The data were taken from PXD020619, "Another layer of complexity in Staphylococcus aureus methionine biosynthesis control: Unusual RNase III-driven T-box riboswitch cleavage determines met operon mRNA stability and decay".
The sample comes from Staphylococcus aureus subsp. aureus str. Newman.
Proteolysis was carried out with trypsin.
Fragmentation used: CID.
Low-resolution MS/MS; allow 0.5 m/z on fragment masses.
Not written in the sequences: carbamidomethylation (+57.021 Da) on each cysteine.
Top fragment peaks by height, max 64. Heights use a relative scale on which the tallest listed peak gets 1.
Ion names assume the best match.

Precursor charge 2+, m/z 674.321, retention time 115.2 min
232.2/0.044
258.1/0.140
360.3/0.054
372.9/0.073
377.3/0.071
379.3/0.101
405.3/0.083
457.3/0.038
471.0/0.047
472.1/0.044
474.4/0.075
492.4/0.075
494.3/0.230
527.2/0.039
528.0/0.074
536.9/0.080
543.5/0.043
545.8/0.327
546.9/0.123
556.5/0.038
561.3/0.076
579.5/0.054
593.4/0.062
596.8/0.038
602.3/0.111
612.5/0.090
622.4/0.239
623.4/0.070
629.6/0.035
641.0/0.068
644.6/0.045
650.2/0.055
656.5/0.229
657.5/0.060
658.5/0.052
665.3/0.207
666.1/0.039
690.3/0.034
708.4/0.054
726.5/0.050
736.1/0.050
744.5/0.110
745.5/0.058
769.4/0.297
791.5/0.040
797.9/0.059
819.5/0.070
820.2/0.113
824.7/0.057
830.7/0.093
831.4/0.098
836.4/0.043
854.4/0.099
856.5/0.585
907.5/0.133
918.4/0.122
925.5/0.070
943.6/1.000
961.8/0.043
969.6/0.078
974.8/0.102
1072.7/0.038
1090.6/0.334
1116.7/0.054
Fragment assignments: {"y8": 943.6, "y7": 856.5, "y9": 1090.6, "y9^2": 545.8, "y6": 769.4, "y5": 622.4, "y4": 494.3, "p-H2O^2": 665.3, "b3": 258.1, "y10^2": 602.3, "y3": 379.3, "b8": 854.4, "b4": 405.3, "b9": 969.6, "b6-H2O": 561.3, "b5-H2O": 474.4, "b5": 492.4, "a4": 377.3, "y8-H2O": 925.5, "y5 13C": 623.4, "b7-H2O": 708.4, "b6": 579.5, "b10": 1116.7, "b7": 726.5, "y2": 232.2, "b8-H2O": 836.4}
Peptide call: SGLFSSFQDFGR
ID confidence: very strong
Modified residues: none
Monoisotopic mass: 1346.6255 Da
Explained intensity: 63%
Cleavages seen: 9 of 11
Organism: Staphylococcus aureus
Order not shown by the fragments: S1-G2, G11-R12